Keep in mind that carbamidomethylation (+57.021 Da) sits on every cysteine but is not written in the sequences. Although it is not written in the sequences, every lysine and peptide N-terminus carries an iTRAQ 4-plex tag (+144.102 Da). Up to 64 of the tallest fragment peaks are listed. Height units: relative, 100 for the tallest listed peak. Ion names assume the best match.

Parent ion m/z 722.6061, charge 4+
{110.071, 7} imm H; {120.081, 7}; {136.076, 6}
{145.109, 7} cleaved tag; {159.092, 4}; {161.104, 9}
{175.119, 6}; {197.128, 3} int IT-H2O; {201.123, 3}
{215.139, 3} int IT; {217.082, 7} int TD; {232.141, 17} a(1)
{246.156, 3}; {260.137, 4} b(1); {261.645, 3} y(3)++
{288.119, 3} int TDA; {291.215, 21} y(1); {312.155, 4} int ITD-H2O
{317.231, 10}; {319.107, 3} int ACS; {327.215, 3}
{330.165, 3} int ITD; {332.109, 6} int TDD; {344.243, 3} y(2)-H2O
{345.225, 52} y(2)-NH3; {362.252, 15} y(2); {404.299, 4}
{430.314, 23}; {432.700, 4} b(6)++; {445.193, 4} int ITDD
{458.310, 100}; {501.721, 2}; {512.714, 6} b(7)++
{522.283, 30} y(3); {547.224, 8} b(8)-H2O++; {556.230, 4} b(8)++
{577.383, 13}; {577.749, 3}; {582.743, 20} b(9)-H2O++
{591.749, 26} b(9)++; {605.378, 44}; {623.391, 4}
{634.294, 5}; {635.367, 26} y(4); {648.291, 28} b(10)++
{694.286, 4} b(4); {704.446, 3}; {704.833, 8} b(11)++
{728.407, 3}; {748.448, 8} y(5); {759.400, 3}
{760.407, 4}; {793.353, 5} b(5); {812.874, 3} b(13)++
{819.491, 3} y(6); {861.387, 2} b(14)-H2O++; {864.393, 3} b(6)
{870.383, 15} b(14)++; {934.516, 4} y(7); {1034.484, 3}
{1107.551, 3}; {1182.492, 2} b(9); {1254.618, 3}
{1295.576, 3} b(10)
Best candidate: N(deam)HCHVACSALITDDLTDAILCAK (confidence 0.99)
Molecular formula: C115[13C]6H199N33[15N]2O40S3
Monoisotopic mass: 2886.3918 Da
Matched intensity: 58%
Cleavages seen: 18 of 22
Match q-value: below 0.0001
From protein: Lysozyme-like protein 1 (Lyzl1, Q9CPX3)
Protein positions: 92-114
Organism: Mus musculus
Residues whose order the peaks leave open: H2-H4, T12-D13, L15-T16

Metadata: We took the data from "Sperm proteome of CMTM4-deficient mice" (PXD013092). The biological material was derived from Mus musculus. Conditions of this sample: material: sperm; itraq mix: Cmtm4 knockout and wild type. Protein cleavage by trypsin. The mass spectrometer was Q Exactive.